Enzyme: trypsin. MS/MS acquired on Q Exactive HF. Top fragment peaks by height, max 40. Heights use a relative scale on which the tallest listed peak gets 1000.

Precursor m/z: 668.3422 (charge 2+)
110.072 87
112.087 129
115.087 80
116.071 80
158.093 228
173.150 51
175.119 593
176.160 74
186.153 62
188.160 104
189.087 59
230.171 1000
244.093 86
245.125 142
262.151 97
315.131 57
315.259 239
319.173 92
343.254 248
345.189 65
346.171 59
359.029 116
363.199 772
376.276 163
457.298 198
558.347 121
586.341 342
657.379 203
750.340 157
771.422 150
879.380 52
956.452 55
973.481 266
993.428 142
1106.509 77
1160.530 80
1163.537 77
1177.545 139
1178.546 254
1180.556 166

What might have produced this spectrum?
1. [TMT6plex]-LNEANSDTSR: firm

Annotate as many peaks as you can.
175.119 [y1], 262.151 [y2], 363.199 [y3], 750.340 [y7], 879.380 [y8], 993.428 [y9], 343.254 [b1], 457.298 [b2], 586.341 [b3], 657.379 [b4], 771.422 [b5], 973.481 [b7], 158.093 [y1-NH3], 245.125 [y2-NH3], 345.189 [y3-H2O], 346.171 [y3-NH3], 956.452 [b7-NH3], 315.259 [a1], 558.347 [a3], 189.087 [int. TS], 244.093 [int. NE], 315.131 [int. NEA], 112.087 [imm. R-NH3], 230.171 [intact tag]

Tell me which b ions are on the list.
b1, b2, b3, b4, b5 and b7.

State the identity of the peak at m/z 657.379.
The peak at m/z 657.379 is assigned to b4, which represents the first 4 residues (LNEA), charge 1+.